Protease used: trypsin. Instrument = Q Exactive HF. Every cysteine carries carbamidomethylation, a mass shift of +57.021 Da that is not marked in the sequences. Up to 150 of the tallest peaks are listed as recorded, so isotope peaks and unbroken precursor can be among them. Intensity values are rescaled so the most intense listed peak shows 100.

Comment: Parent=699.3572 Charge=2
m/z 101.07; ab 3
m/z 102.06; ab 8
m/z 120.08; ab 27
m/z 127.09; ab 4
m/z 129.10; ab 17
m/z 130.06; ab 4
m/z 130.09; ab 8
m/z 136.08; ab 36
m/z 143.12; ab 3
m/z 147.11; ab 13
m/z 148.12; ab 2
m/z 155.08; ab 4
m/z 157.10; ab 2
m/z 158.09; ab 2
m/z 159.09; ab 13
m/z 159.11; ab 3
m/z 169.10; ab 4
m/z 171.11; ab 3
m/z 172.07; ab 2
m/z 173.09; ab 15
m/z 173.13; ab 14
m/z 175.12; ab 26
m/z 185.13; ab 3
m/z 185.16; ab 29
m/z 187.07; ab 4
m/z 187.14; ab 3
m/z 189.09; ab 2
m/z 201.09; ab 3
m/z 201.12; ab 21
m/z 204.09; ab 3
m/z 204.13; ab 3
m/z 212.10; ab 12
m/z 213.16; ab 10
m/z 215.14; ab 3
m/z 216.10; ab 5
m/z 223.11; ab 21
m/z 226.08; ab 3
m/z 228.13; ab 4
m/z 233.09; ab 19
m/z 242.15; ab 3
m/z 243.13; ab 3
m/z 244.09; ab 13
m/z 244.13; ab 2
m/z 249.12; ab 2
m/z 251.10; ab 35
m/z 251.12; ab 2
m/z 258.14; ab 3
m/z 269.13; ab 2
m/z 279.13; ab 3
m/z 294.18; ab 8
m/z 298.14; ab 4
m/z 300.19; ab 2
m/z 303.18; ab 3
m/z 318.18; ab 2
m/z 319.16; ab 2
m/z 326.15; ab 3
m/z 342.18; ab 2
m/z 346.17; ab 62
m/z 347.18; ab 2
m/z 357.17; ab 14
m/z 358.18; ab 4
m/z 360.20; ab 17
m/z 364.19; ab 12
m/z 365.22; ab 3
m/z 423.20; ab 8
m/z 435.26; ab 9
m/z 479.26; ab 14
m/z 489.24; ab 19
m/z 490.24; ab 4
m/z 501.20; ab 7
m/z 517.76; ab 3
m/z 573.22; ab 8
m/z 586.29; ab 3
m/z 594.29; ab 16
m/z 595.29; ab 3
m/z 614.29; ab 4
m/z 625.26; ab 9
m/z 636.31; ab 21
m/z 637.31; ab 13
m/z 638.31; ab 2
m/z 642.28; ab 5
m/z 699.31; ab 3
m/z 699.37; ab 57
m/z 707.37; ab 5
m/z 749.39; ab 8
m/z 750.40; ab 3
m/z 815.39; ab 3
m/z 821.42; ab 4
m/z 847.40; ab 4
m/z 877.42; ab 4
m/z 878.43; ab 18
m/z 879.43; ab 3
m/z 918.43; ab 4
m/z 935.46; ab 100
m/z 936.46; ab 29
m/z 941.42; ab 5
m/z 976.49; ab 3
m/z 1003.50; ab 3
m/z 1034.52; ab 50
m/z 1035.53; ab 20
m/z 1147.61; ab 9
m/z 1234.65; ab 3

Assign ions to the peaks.
ion	m/z
y1+	147.11
y2+	294.18
y3+	365.22
y4+	479.26
y5+	594.29
y6+	707.37
y7+	821.42
y8+	878.43
y9+	935.46
y10+	1034.52
y10++	517.76
y11+	1147.61
y12+	1234.65
b2+	251.10
b3+	364.19
y1-H2O+	129.10
y1-NH3+	130.09
y9-NH3+	918.43
b2-H2O+	233.09
b3-H2O+	346.17
a2+	223.11
VG internal	157.10
GN internal	172.07
SI-CO internal	173.13
IV-CO internal	185.16
SI internal	201.12
IV internal	213.16
NI internal	228.13
SIV internal	300.19
GGNI internal	342.18
imm. F	120.08
imm. Y	136.08
y1+ isotope	148.12
b3-H2O+ isotope	347.18
y5+ isotope	595.29
y8+ isotope	879.43
y9+ isotope	936.46
y10+ isotope	1035.53

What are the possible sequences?
YSIVGGNIN(deam)NAFK (highly likely, 95%)